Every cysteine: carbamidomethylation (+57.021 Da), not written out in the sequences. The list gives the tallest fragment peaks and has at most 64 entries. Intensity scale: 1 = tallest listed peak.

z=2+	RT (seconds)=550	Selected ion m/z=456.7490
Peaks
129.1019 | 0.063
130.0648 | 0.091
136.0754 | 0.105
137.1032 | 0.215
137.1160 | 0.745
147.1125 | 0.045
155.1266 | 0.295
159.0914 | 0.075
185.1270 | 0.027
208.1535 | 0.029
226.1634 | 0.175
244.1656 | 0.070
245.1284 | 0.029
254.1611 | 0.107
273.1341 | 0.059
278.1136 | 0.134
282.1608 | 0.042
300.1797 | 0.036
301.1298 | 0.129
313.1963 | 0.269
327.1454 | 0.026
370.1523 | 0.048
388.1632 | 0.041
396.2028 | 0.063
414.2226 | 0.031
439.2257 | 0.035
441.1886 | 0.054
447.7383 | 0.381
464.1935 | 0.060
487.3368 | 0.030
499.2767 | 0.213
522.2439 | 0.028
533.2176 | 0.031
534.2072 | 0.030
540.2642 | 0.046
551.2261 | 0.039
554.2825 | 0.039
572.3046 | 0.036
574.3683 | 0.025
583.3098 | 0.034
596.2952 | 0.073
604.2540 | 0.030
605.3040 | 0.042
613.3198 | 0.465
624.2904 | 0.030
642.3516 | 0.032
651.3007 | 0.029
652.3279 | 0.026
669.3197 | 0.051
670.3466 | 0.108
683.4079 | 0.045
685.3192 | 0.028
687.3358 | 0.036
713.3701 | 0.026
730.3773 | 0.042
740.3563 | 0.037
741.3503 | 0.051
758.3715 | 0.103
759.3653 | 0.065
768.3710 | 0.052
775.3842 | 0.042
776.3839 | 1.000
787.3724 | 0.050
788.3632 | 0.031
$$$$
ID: K(+8)YNWSAK(+8)
P(correct): 0.99
Competing matches: none
Chemical formula: C30[13C]12H61N7[15N]4O11; Theoretical neutral mass: 911.4836 Da; Matched intensity: 73%; Protein: Large ribosomal subunit protein eL37 (RPL37, P61927); Residues: 46-52
Peak assignments: 155.1266 (y1), 226.1634 (y2), 313.1963 (y3), 499.2767 (y4), 613.3198 (y5), 776.3839 (y6), 300.1797 (b2), 414.2226 (b3), 687.3358 (b5), 758.3715 (b6), 137.1160 (y1-H2O), 208.1535 (y2-H2O), 596.2952 (y5-NH3), 759.3653 (y6-NH3), 669.3197 (b5-H2O), 740.3563 (b6-H2O), 741.3503 (b6-NH3), 730.3773 (a6), 447.7383 (precursor-H2O++), 273.1341 (int NW-CO), 278.1136 (int YN), 301.1298 (int NW), 370.1523 (int NWS-H2O), 388.1632 (int NWS), 464.1935 (int YNW), 551.2261 (int YNWS), 136.0754 (immonium Y), 159.0914 (immonium W)

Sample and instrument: Origin (species): Homo sapiens. The study asks how the stress granule nucleator G3BP1 partitions mRNAs and proteins under arsenite-induced oxidative stress in prostate cancer PC-3 cells. For proteomics, APEX proximity labelling compared heavy SILAC cells expressing APEX-G3BP1 with light SILAC cells expressing empty APEX vector, with or without arsenite. Biotinylated proteins were pulled down with streptavidin and the light and heavy samples were mixed per run. Experimental condition: strain: PC-3; material: cells; extract: streptavidin pull-down of APEX-biotinylated proteins; silac mix: light empty-vector APEX control and heavy APEX-G3BP1. Proteins were subjected to digestion with trypsin. Acquired on Orbitrap Fusion Lumos with HCD.